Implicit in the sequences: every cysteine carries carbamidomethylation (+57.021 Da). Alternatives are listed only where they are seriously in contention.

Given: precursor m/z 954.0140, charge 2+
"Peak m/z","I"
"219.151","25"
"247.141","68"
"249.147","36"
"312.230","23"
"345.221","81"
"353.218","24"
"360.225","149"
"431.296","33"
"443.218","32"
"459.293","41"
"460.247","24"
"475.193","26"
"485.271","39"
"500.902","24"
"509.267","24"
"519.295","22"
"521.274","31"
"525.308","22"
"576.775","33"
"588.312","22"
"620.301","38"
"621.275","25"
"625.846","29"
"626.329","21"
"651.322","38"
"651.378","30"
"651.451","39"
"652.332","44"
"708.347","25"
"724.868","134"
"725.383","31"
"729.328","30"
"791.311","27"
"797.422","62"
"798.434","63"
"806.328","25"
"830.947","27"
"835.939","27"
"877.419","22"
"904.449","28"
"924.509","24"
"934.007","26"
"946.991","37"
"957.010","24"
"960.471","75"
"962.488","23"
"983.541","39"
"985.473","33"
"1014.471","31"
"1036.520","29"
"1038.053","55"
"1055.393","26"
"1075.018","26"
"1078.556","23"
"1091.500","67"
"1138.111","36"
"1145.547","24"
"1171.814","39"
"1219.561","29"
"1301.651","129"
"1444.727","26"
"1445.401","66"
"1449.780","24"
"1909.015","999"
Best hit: FVLVFPLMYHSLN(+0.98)GIR, 99%
Chemical formula: C92H139N21O21S | Bonds covered: 9 of 15 | Precursor neutral mass: 1906.013 Da | Order taken from the database: F1-V2, P6-L7, H10-L12, G14-R16
Fragment matches: a2 (219.151) | b2 (247.141) | y3 (345.221) | b3 (360.225) | a4 (431.296) | y4-NH3 (443.218) | b4 (459.293) | y4 (460.247) | y11++ (651.322) | y12++ (724.868) | internal PLMYHS (729.328) | y7 (797.422) | y14++ (830.947) | y8 (960.471) | y9 (1091.500) | y11 (1301.651)

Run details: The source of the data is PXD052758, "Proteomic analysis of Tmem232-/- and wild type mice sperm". Sample origin: Mus musculus. The sample: material: sperm from caudal epididymis; time: 8 weeks old; multiplexed genotypes: Tmem232 knockout and wild type. Protease used: trypsin. Tandem mass spectra were obtained on timsTOF Pro. Processing: isotope clusters collapsed and converted to charge 1; other peaks left as measured.